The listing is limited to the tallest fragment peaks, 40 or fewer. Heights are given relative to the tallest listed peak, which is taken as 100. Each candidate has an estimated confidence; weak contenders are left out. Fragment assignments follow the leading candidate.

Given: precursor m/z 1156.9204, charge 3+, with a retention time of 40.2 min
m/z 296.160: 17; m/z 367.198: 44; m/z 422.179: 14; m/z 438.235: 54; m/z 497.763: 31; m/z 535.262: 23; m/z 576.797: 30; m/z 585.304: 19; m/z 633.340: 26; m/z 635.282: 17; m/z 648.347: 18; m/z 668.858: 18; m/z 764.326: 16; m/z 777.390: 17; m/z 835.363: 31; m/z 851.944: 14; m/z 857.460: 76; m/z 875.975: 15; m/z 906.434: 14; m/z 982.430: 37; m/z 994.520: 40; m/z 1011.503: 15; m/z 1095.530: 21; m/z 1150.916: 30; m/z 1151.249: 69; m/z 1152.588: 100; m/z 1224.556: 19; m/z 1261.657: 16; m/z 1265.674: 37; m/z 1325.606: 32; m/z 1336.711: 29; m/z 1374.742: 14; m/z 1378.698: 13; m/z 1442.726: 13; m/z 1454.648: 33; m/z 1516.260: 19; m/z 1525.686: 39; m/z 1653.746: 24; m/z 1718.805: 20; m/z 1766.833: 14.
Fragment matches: y8 = 857.460, y9 = 994.520, y9^2 = 497.763, y11 = 1152.588, y11^2 = 576.797, y12 = 1265.674, y12^2 = 633.340, y13 = 1336.711, y13^2 = 668.858, y17^2 = 875.975, y25^2 = 1378.698, y26^2 = 1442.726, y27^2 = 1516.260, b3 = 296.160, b4 = 367.198, b5 = 438.235, b6 = 585.304, b15 = 1718.805, p-H2O^3 = 1150.916, p-NH3^3 = 1151.249
Proposed sequence: (-17.03)-QLAAAFQEEFTVREDLMGLAIGTHGANIQQAR
P(correct): 90%
Chemical formula: C151H238N44O48S
Monoisotopic mass: 3467.7256 Da
Bonds covered: 11 of 31
Protein's organism: Homo sapiens

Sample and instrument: Source organism: Homo sapiens. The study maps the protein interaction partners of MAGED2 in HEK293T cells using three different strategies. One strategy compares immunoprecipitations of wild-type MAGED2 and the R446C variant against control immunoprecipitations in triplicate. Conditions of this sample: strain: HEK293T; material: cells; treatment: MAGED2 R446C bait; genotype: MAGED2 R446C. Digestion protease: trypsin. Fragmented using HCD.